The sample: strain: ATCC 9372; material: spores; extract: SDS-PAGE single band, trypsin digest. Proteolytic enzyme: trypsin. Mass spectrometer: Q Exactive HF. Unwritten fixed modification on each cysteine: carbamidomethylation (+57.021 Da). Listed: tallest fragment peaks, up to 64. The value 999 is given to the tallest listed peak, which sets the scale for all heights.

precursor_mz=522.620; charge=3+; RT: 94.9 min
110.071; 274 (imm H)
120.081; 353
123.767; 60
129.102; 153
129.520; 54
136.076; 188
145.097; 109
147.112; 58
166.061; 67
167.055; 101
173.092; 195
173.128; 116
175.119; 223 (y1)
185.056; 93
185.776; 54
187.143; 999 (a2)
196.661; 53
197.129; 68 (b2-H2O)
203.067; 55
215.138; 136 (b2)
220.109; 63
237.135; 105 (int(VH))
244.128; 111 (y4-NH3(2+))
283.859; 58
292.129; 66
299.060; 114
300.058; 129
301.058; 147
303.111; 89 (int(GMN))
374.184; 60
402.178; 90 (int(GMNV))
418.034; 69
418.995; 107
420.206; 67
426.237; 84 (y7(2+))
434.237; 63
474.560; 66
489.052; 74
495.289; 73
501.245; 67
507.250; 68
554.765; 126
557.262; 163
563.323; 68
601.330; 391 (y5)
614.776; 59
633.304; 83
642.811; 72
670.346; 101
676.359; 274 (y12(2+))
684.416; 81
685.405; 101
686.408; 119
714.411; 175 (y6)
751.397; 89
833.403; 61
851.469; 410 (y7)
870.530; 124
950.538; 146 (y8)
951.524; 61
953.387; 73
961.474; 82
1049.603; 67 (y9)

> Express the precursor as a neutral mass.
1564.838 Da. Working: subtract the proton mass 1.00728 from the m/z, then multiply by 3.

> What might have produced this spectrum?
* TLGMNVVHLPELSR - secure

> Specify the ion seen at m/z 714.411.
Ion: y6. m/z: 714.411. Corresponds to the last 6 residues (LPELSR), charge 1+.

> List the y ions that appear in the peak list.
y1, y5, y6, y7, y8, y9 and y12.

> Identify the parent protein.
Carbon starvation protein CstA (BATR1942_12115, A0ABM5LZZ6), residues 368 to 381.

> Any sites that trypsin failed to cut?
No, none.